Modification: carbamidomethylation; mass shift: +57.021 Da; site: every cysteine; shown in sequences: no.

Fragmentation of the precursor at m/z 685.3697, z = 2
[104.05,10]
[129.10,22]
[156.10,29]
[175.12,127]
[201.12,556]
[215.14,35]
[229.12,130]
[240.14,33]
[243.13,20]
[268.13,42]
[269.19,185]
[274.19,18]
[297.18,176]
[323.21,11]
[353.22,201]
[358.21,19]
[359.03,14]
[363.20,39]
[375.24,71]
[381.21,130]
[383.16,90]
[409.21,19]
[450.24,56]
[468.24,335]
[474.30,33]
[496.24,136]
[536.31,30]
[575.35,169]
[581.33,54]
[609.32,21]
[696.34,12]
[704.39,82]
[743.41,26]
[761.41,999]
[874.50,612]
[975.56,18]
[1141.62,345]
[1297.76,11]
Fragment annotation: {"y1": 175.12, "y2": 274.19, "y3": 375.24, "y4": 474.30, "y5": 575.35, "y6": 704.39, "y7": 761.41, "y7++": 381.21, "y8": 874.50, "y11": 1141.62, "b2": 229.12, "b4": 383.16, "b5": 496.24, "b6": 609.32, "y3-NH3": 358.21, "y7-H2O": 743.41, "a2": 201.12, "a5": 468.24, "a6": 581.33, "int(IN(-nh3)G)": 268.13}
Likeliest peptide: DIN(-nh3)GLLGETVTVR
Confidence: 0.75
Alternative assignments: something unlisted - 0.25
Precursor neutral mass: 1368.725 Da

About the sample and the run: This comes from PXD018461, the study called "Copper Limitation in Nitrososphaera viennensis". Organism(s): Nitrososphaera viennensis EN76. Sample details: strain: EN76; material: cells; treatment: copper limitation (TETA chelator); time: 13 days; extract: TRIzol protein extract. For digestion, trypsin was used. Run on Q Exactive Plus. Fragments with a clear isotope pattern were recalculated as singly charged ions.